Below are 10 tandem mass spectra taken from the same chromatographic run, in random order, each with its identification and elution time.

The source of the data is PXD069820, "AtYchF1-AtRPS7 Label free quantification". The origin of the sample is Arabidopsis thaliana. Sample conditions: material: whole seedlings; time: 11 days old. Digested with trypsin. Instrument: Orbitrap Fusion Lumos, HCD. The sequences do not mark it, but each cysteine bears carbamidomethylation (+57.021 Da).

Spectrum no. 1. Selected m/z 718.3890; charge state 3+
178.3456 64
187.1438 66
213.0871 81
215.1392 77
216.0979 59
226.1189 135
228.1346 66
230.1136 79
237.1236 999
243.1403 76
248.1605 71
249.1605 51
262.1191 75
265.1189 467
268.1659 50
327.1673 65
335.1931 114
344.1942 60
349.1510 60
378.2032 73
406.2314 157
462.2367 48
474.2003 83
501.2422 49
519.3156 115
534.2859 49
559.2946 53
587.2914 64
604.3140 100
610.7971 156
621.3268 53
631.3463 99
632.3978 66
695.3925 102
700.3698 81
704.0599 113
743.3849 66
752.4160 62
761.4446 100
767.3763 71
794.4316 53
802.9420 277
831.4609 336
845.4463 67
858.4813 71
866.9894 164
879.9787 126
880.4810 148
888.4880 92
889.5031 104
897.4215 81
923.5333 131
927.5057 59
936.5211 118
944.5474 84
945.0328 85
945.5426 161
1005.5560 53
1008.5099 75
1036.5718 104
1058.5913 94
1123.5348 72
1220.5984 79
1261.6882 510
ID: TYLK(+43.01)TNKPQFQEIIASTK
Estimated probability: 90%
Peak assignments:
y2: 248.1605
y3: 335.1931
y4: 406.2314
y5: 519.3156
y6: 632.3978
y7: 761.4446
y8: 889.5031
y9: 1036.5718
y11: 1261.6882
y11 2+: 631.3463
y12 2+: 695.3925
y13 2+: 752.4160
y14 2+: 802.9420
y15 2+: 888.4880
y16 2+: 945.0328
b2: 265.1189
b3: 378.2032
y14-NH3 2+: 794.4316
y15-NH3 2+: 879.9787
y16-NH3 2+: 936.5211
a2: 237.1236
TN internal: 216.0979
PQ internal: 226.1189
TNK internal: 344.1942
y15-NH3 2+ isotope: 880.4810
y16 2+ isotope: 945.5426
Recorded at 38.4 min

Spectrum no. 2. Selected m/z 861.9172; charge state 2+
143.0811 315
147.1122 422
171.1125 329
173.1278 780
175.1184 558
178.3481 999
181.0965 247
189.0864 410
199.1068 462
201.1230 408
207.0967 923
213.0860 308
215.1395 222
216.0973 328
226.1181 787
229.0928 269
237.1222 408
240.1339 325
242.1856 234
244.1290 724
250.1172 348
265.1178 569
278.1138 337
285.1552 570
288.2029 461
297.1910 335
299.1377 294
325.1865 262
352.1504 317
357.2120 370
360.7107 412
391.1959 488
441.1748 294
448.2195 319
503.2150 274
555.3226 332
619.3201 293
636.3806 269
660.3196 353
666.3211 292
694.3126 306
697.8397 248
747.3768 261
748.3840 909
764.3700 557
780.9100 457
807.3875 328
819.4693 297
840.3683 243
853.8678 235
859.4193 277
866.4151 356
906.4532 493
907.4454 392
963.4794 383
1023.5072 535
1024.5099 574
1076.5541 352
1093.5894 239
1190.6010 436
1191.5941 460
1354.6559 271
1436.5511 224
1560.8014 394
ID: LKDSTDFVGLNYYTS
Estimated probability: 85%
Lower-ranked matches: LKDSTDFVGINYYTS [10%]
The I/L forms fit the peaks equally well.
Peak assignments (best match):
y2: 207.0967
b2: 242.1856
b3: 357.2120
b6: 660.3196
b7: 807.3875
b8: 906.4532
b9: 963.4794
b10: 1076.5541
b11: 1190.6010
y2-H2O: 189.0864
y3-H2O: 352.1504
b11 isotope: 1191.5941
Recorded at 48.0 min

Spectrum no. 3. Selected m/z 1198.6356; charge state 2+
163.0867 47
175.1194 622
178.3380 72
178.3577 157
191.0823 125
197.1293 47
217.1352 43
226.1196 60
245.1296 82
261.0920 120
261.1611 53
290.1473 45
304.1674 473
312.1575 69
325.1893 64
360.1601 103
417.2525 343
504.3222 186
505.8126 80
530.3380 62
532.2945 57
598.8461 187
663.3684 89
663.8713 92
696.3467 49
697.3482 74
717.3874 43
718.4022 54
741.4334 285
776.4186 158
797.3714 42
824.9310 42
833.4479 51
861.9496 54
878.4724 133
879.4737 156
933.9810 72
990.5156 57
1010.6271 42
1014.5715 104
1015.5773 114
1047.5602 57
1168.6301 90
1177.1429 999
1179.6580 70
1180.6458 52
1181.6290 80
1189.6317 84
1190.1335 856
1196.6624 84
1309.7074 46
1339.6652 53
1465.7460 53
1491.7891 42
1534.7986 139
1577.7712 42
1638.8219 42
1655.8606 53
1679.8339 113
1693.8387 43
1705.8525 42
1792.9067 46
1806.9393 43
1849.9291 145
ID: (+43.01)-FILIGSGNPEEGELRPQLLDR
Estimated probability: 85%
Lower-ranked matches: another sequence or form [15%]
Peak assignments:
y1: 175.1194
y2: 290.1473
y6: 741.4334
y8: 1010.6271
y10: 1196.6624
y10 2+: 598.8461
y11 2+: 663.3684
y13 2+: 776.4186
y14 2+: 833.4479
y15 2+: 861.9496
y17 2+: 933.9810
y18 2+: 990.5156
b1: 191.0823
b2: 304.1674
b3: 417.2525
b4: 530.3380
b15: 1655.8606
y10-NH3: 1179.6580
y13-NH3: 1534.7986
y14-NH3 2+: 824.9310
y15-NH3: 1705.8525
y16-NH3: 1792.9067
y17-NH3: 1849.9291
b15-NH3: 1638.8219
a1: 163.0867
precursor-H2O 2+: 1189.6317
precursor-NH3 2+: 1190.1335
PQ internal: 226.1196
y11 2+ isotope: 663.8713
Recorded at 60.4 min

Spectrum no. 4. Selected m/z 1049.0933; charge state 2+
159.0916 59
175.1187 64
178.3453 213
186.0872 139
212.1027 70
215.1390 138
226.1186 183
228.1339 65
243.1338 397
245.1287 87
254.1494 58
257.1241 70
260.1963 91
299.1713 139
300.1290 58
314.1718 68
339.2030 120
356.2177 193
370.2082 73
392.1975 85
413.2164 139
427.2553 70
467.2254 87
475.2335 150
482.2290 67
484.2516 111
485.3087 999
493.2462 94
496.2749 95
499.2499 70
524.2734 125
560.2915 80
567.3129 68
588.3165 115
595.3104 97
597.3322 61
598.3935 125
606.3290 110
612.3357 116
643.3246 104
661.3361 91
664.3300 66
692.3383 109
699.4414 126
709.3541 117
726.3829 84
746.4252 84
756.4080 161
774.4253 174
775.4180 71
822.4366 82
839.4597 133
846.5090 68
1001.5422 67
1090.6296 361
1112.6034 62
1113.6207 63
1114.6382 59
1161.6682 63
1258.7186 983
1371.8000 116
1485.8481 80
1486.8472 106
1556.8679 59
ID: LELANANLPAPFFTLPQLK
Estimated probability: 99%
Peak assignments:
y2: 260.1963
y4: 485.3087
y5: 598.3935
y6: 699.4414
y7: 846.5090
y9: 1090.6296
y10: 1161.6682
y11: 1258.7186
y12: 1371.8000
y13: 1485.8481
b2: 243.1338
b3: 356.2177
b4: 427.2553
b6: 612.3357
b7: 726.3829
b8: 839.4597
b5-NH3: 524.2734
b6-NH3: 595.3104
b7-NH3: 709.3541
b8-NH3: 822.4366
a2: 215.1390
AN internal: 186.0872
PQ internal: 226.1186
NL internal: 228.1339
PF internal: 245.1287
ANA internal: 257.1241
LAN internal: 299.1713
NAN internal: 300.1290
ELA internal: 314.1718
LPQ internal: 339.2030
LANA internal: 370.2082
PFF internal: 392.1975
NANL internal: 413.2164
PFFT internal: 493.2462
PFFTL internal: 606.3290
PAPFFT internal: 661.3361
y13 isotope: 1486.8472
Recorded at 61.6 min

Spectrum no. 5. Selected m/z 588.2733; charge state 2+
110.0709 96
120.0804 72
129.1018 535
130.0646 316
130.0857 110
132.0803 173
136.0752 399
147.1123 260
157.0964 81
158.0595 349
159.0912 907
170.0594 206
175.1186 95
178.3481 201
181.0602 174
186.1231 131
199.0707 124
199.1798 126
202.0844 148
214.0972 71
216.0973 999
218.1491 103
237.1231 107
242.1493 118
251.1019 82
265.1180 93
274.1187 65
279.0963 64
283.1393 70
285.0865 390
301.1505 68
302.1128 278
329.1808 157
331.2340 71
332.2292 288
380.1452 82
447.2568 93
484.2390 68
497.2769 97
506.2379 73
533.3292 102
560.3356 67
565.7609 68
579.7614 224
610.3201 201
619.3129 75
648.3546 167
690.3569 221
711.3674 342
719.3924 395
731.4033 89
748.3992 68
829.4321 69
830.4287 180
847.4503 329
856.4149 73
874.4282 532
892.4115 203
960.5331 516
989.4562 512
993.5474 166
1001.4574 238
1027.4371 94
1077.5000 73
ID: WDYTYDGKK
Estimated probability: 99%
Peak assignments:
y1: 147.1123
y3: 332.2292
y4: 447.2568
y5: 610.3201
y6: 711.3674
y7: 874.4282
y8: 989.4562
b2: 302.1128
y1-H2O: 129.1018
y1-NH3: 130.0857
y7-H2O: 856.4149
a2: 274.1187
precursor-NH3 2+: 579.7614
DGK internal: 301.1505
DYT internal: 380.1452
imm. Y: 136.0752
imm. W: 159.0912
Recorded at 19.2 min

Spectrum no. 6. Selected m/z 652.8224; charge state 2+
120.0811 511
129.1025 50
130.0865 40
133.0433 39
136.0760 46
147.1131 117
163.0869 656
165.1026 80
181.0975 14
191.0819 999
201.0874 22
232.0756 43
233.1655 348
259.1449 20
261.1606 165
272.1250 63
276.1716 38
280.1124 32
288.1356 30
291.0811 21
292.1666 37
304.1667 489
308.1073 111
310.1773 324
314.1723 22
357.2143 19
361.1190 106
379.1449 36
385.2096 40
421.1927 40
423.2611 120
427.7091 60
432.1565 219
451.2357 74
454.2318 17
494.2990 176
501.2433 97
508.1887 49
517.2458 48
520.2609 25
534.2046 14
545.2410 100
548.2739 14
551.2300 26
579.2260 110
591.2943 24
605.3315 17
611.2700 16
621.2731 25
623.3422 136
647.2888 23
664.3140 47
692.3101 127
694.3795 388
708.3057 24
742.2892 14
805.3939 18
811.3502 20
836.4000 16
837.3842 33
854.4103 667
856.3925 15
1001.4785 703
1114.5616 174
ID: (+43.01)-FLFCAEAIYK
Estimated probability: 90%
Peak assignments:
y1: 147.1131
y2: 310.1773
y3: 423.2611
y4: 494.2990
y5: 623.3422
y6: 694.3795
y7: 854.4103
y7 2+: 427.7091
y8: 1001.4785
y8 2+: 501.2433
y9: 1114.5616
b1: 191.0819
b2: 304.1667
b3: 451.2357
b4: 611.2700
b6: 811.3502
y1-H2O: 129.1025
y1-NH3: 130.0865
y2-H2O: 292.1666
y5-H2O: 605.3315
y7-H2O: 836.4000
y7-NH3: 837.3842
a1: 163.0869
a2: 276.1716
AE internal: 201.0874
CA internal: 232.0756
LF-CO internal: 233.1655
LF internal: 261.1606
AEA internal: 272.1250
FC-CO internal: 280.1124
FC internal: 308.1073
EAI internal: 314.1723
CAE internal: 361.1190
FCA internal: 379.1449
AEAI internal: 385.2096
LFC internal: 421.1927
CAEA internal: 432.1565
FCAE internal: 508.1887
imm. F: 120.0811
imm. C(cam): 133.0433
imm. Y: 136.0760
Recorded at 63.0 min

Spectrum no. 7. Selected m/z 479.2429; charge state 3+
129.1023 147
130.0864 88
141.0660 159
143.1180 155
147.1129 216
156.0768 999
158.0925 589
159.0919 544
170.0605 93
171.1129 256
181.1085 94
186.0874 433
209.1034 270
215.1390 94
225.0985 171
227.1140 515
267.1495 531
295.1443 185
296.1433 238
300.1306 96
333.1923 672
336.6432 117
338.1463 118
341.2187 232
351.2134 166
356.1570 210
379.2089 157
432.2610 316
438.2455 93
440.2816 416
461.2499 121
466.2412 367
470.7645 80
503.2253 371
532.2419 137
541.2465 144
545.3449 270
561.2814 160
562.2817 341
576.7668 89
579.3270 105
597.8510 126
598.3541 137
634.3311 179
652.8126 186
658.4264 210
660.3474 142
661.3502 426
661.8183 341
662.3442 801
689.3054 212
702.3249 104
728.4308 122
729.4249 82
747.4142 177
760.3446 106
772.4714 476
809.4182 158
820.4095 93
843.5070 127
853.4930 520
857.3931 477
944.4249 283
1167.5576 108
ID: IGIAHSPAWFEAH
Estimated probability: 99%
Peak assignments:
y1: 156.0768
y2: 227.1140
y3: 356.1570
y4: 503.2253
y5: 689.3054
y6: 760.3446
y7: 857.3931
y8: 944.4249
y9 2+: 541.2465
y10 2+: 576.7668
y12 2+: 661.8183
b2: 171.1129
b6: 579.3270
b8: 747.4142
y2-H2O: 209.1034
y3-H2O: 338.1463
y9-H2O 2+: 532.2419
y12-H2O 2+: 652.8126
a2: 143.1180
GIAH internal: 379.2089
PAWFEA internal: 702.3249
imm. W: 159.0919
Recorded at 37.4 min

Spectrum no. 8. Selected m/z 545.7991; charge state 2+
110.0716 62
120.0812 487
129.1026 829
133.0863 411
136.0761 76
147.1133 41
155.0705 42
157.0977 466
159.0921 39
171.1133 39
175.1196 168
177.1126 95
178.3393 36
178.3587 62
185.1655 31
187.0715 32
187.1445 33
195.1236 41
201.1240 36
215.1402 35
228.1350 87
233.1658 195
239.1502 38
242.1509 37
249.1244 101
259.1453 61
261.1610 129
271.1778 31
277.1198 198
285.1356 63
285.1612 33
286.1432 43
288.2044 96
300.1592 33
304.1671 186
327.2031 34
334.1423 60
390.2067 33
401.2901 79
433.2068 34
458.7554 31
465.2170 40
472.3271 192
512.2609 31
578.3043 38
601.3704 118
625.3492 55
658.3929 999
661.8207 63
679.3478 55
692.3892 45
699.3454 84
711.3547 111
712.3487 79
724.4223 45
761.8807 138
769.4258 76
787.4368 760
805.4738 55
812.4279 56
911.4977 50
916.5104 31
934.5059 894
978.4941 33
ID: (+43.01)-IFEGEALLR
Estimated probability: 85%
Lower-ranked matches: another sequence or form [15%]
Peak assignments:
y1: 175.1196
y2: 288.2044
y3: 401.2901
y4: 472.3271
y5: 601.3704
y6: 658.3929
y7: 787.4368
y8: 934.5059
b1: 157.0977
b2: 304.1671
b3: 433.2068
y2-NH3: 271.1778
y7-H2O: 769.4258
y8-H2O 2+: 458.7554
a1: 129.1026
EG internal: 187.0715
FE-CO internal: 249.1244
FE internal: 277.1198
FEG internal: 334.1423
imm. F: 120.0812
Recorded at 61.0 min

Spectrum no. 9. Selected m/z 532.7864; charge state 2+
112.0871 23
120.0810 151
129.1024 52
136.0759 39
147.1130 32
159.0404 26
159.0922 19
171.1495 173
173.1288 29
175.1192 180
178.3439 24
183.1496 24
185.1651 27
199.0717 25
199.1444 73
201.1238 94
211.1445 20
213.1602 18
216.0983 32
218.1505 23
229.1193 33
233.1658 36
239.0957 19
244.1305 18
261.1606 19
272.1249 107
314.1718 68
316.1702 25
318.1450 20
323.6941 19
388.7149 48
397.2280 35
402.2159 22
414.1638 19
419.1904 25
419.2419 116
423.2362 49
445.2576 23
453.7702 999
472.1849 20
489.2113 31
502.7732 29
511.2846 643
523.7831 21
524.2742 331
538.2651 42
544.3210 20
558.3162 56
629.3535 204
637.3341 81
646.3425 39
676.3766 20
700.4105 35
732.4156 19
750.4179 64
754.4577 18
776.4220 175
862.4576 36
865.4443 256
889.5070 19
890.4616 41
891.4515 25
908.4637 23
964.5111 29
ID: (+43.01)-DLFARPFR
Estimated probability: 85%
Lower-ranked matches: another sequence or form [15%]
Peak assignments:
y1: 175.1192
y3: 419.2419
y5 2+: 323.6941
y6 2+: 397.2280
y7 2+: 453.7702
b1: 159.0404
b2: 272.1249
b3: 419.1904
b7: 890.4616
y3-NH3: 402.2159
y4-NH3: 558.3162
y5-NH3: 629.3535
y6-NH3: 776.4220
y6-NH3 2+: 388.7149
y7-NH3: 889.5070
y7-NH3 2+: 445.2576
a2: 244.1305
a7: 862.4576
precursor-H2O 2+: 523.7831
precursor-NH3 2+: 524.2742
LF-CO internal: 233.1658
LF internal: 261.1606
imm. R-NH3: 112.0871
imm. F: 120.0810
Recorded at 44.5 min

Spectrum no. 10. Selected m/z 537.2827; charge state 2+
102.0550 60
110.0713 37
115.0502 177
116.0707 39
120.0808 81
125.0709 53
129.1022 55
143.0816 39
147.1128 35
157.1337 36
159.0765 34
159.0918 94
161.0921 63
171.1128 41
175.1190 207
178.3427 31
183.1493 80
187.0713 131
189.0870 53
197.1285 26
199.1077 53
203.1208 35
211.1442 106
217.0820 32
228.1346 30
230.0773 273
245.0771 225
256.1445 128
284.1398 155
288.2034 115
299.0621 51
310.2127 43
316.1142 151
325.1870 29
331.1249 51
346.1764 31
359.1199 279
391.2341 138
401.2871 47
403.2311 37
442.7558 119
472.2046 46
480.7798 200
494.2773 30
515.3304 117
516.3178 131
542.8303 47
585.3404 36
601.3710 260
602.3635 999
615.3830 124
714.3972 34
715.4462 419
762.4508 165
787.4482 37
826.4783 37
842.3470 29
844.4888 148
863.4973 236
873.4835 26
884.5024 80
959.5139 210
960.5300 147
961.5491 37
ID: (+43.01)-ADEISNIIR
Estimated probability: 85%
Lower-ranked matches: another sequence or form [15%]
Peak assignments:
y1: 175.1190
y2: 288.2034
y3: 401.2871
y4: 515.3304
y5: 602.3635
y6: 715.4462
y7: 844.4888
y8: 959.5139
b1: 115.0502
b2: 230.0773
b3: 359.1199
b4: 472.2046
y5-NH3: 585.3404
y7-H2O: 826.4783
a3: 331.1249
DE-CO internal: 217.0820
NI internal: 228.1346
DE internal: 245.0771
imm. E: 102.0550
Recorded at 52.7 min